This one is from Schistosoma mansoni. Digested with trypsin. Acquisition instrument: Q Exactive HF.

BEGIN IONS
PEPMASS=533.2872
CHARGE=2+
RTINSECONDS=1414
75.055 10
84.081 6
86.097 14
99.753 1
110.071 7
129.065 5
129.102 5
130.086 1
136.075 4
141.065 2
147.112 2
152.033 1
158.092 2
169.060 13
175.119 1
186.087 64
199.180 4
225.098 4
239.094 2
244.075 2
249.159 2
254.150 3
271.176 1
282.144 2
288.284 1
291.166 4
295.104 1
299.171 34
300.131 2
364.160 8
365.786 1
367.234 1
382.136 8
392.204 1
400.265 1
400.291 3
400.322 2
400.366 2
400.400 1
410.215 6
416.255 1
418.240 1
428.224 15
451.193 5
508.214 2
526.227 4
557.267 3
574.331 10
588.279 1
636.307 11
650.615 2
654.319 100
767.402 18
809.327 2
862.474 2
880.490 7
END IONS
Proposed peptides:
* GQLIPEHSGK (99%)
Modified residues: none | Molecular formula: C46H76N14O15 | Calculated mass: 1064.5615 Da | Explained intensity: 80% | Bond coverage: 7 of 9 | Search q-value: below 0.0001 | Measured neutral mass: 1064.560 Da | Residues the ladder does not order: G1-Q2, S8-G9
What each peak is:
imm K-NH3 84.08
imm L/I 86.10
imm H 110.07
y1-H2O 129.10
y1-NH3 130.09
y1 147.11
a2 158.09
b2-NH3 169.06
b2 186.09
internal HS 225.10
a3 271.18
b3-NH3 282.14
y3 291.17
b3 299.17
internal PEH 364.16
y4-H2O 410.22
y4 428.22
internal PEHS 451.19
internal PEHSG 508.21
y5 557.27
y6-H2O 636.31
y6 654.32
y7 767.40
y8-H2O 862.47
y8 880.49